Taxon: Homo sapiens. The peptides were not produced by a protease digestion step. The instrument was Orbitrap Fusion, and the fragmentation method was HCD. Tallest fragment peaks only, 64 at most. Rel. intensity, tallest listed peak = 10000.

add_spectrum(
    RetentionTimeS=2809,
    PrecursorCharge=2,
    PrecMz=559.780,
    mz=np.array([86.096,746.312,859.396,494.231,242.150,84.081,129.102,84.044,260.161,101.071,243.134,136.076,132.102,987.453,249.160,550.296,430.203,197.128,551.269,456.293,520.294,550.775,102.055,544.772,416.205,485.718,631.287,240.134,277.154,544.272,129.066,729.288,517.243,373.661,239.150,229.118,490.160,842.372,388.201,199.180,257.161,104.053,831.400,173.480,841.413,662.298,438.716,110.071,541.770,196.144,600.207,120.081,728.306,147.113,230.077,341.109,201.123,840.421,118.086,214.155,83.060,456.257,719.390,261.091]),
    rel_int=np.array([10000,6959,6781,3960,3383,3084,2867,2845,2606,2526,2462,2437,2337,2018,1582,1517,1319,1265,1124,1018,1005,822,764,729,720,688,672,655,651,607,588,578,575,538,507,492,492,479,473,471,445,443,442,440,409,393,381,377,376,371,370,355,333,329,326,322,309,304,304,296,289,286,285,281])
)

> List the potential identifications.
* KQMENDIQL (confidence 0.99)

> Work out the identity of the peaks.
| m/z | ion |
|---|---|
| 84.044 | immonium E-H2O |
| 84.081 | immonium K-NH3 |
| 86.096 | immonium L/I |
| 101.071 | immonium Q |
| 102.055 | immonium E |
| 104.053 | immonium M |
| 132.102 | y1 |
| 201.123 | int. DI-CO |
| 229.118 | int. DI |
| 230.077 | int. ND |
| 239.150 | b2-H2O |
| 240.134 | b2-NH3 |
| 242.150 | y2-H2O |
| 243.134 | y2-NH3 |
| 257.161 | b2 |
| 260.161 | y2 |
| 261.091 | int. ME |
| 373.661 | b6^2+ |
| 388.201 | b3 |
| 430.203 | b7^2+ |
| 485.718 | b8-NH3^2+ |
| 490.160 | int. MEND |
| 494.231 | b8^2+ |
| 517.243 | b4 |
| 550.775 | precursor-H2O^2+ |
| 551.269 | precursor-NH3^2+ |
| 631.287 | b5 |
| 728.306 | b6-H2O |
| 729.288 | b6-NH3 |
| 746.312 | b6 |
| 831.400 | a7 |
| 842.372 | b7-NH3 |
| 859.396 | b7 |
| 987.453 | b8 |

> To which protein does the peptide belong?
Centromere-associated protein E (CENPE, Q02224), residues 663 to 671.

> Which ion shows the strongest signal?
m/z 86.096: immonium L/I, the immonium ion of leucine or isoleucine.

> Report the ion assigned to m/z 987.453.
That's b8 at m/z 987.453, in other words the first 8 residues (KQMENDIQ), charge 1+.